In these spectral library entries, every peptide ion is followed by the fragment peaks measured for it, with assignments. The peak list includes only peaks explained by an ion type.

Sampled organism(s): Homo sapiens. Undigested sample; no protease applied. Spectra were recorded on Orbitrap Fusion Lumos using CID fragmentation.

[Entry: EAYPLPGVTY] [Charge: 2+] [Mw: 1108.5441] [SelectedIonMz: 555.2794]
   Ion m/z      Abund Annotation
--------------------------------
   182.082         41         y1
   283.129        181         y2
   346.140         40     b3-H2O
   364.151         94         b3
   439.219         11         y4
   443.193         42     b4-H2O
   518.262         28     y5-H2O
   536.273        999         y5
   565.333         11 internal-PLPGVT
   574.289        705         b5
   649.354         13         y6
   671.341         17         b6
   728.400         14     y7-H2O
   746.410        254         y7
   809.422         18     b8-H2O
   827.432        275         b8
   910.470         15     b9-H2O
   928.479        112         b9
Probability correct: 99%

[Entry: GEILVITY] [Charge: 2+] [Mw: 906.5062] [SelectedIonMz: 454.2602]
   Ion m/z      Abund Annotation
--------------------------------
   182.081         12         y1
   215.139         23 internal-IT
   283.129         92         y2
   396.214        490         y3
   413.240         77         b4
   495.283        164         y4
   512.309        999         b5
   608.369         16         y5
   625.394        183         b6
   726.443         36         b7
Probability correct: 99%

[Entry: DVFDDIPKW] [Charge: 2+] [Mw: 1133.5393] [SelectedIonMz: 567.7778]
   Ion m/z      Abund Annotation
--------------------------------
   187.108        109         a2
   205.098        254         y1
   215.103         62         b2
   226.155         58 internal-PK
   333.193         47         y2
   362.172         41         b3
   430.246        999         y3
   460.730        271     y7(2+)
   477.198         77         b4
   543.331         76         y4
   574.216         32     b5-H2O
   592.227         70         b5
   658.358        128         y5
   677.317         64         a6
   687.301        134     b6-H2O
   705.311        824         b6
   773.387        144         y6
   802.364         28         b7
   920.454        434         y7
   930.458        176         b8
Probability correct: 99%

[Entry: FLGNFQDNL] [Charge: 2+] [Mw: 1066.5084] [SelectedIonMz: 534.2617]
   Ion m/z      Abund Annotation
--------------------------------
   233.165        170         a2
   246.145        136         y2
   261.160        139         b2
   344.146        177     y3-NH3
   361.173        649         y3
   432.225        417         b4
   471.222        109     y4-H2O
   489.231        999         y4
   562.267        292     b5-NH3
   579.295        856         b5
   636.300        447         y5
   690.328        279     b6-NH3
   707.354        917         b6
   789.351        196     y7-H2O
   807.366        122         y7
   822.381        394         b7
   919.396        413     b8-NH3
   936.418        710         b8
Probability correct: 99%